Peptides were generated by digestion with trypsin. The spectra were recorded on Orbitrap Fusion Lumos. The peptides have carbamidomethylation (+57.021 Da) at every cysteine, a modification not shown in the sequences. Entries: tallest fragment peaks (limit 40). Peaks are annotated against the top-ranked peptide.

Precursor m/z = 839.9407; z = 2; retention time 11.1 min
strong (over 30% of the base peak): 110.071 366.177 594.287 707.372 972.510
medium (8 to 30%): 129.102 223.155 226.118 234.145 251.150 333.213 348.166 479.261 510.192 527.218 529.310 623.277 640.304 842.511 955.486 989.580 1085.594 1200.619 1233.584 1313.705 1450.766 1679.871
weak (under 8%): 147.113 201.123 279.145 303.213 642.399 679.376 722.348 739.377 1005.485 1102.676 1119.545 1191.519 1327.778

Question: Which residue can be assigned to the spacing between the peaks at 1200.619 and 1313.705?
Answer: Between the peaks lies a gap of 113.086, matching leucine or isoleucine (L/I), for which the residue mass is 113.084.

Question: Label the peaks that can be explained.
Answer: y1 (147.113) | y2 (234.145) | y3 (333.213) | y9 (972.510) | y10 (1085.594) | y11 (1200.619) | y12 (1313.705) | y13 (1450.766) | b3 (366.177) | b4 (479.261) | b5 (594.287) | b6 (707.372) | b10 (1119.545) | b11 (1233.584) | y1-18 (129.102) | y9-17 (955.486) | b3-18 (348.166) | a2 (201.123) | a6 (679.376) | int IH-28 (223.155) | int IH (251.150) | int PSNNN (527.218) | int PSNNNL (640.304) | Imm-H (110.071)

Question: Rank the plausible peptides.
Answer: DIHLDLPSNNNLVSK
Conf.: 99%
Runners-up: none found

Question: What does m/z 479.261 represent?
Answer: The ion observed at m/z 479.261 is b4. It represents the first 4 residues (DIHL), charge 1+.